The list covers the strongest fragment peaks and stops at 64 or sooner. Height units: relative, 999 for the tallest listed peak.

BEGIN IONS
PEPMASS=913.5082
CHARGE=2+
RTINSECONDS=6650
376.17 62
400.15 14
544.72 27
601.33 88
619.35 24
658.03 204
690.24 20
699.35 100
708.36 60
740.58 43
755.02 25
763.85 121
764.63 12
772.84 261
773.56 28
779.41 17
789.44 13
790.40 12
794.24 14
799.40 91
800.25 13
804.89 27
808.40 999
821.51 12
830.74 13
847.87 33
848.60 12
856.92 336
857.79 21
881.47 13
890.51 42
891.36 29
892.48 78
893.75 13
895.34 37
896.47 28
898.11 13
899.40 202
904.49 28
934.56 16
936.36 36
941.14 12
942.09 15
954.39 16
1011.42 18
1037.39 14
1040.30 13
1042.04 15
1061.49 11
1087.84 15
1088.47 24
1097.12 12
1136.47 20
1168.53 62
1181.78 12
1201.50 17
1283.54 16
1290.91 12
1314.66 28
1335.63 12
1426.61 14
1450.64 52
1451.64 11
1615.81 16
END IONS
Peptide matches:
1. (tmt)-SLLDYDTVAGADK(tmt), probable, 90%
PTMs: a TMT 6/10/11-plex tag on the N-terminus and a TMT 6/10/11-plex tag on K13
Formula: C75[13C]8H134N16[15N]2O27
Explained intensity: 16%
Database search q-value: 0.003
Protein's organism: Homo sapiens
Precursor neutral mass: 1825.002 Da
Cleavage: one end was not made by the enzyme
Residues the ladder does not order: S1-L2, L3-D4, Y5-D6, T7-V8, G10-A11
Peak identities:
376.17: y1
601.33: y4-H2O
619.35: y4
690.24: y5
699.35: y11²⁺
890.51: y7
891.36: y7 iso1
904.49: p-H2O²⁺
936.36: b6
1136.47: b8
1168.53: y9
1335.63: b11
1450.64: b12
1451.64: b12 iso1

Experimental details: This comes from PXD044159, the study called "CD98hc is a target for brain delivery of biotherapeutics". Material from Homo sapiens was analysed. Digestion: trypsin. Acquisition: CID on Orbitrap Fusion. Low-resolution MS/MS; allow 0.5 m/z on fragment masses.